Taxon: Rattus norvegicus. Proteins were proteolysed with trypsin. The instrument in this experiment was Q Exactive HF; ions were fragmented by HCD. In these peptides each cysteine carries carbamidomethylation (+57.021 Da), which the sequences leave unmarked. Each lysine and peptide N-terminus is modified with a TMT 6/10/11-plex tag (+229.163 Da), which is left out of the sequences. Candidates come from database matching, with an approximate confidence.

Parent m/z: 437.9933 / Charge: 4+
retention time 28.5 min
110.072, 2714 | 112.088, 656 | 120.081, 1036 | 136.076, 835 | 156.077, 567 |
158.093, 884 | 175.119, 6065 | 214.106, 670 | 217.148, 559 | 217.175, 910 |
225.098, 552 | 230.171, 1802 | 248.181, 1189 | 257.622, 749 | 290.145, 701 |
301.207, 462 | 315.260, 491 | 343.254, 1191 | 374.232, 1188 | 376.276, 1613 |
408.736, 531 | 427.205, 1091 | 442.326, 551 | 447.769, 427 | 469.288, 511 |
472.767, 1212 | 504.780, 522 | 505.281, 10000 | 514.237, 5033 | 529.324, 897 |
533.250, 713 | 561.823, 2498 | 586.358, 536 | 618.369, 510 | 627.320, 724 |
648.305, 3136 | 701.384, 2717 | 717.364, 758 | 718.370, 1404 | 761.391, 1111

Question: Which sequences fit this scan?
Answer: KCFDLISHDR
How sure: 99%

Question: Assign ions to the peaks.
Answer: {"110.072": "Imm-H", "112.088": "Imm-R-NH3", "120.081": "Imm-F", "158.093": "y1-NH3", "175.119": "y1", "214.106": "y3²⁺", "225.098": "internal-SH", "230.171": "whole tag", "257.622": "y4²⁺", "290.145": "y2", "374.232": "b2²⁺", "427.205": "y3", "447.769": "b3²⁺", "505.281": "b4²⁺", "514.237": "y4", "561.823": "b5²⁺", "618.369": "b6²⁺", "627.320": "y5"}

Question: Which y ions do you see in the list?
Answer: y1, y2, y3, y4 and y5.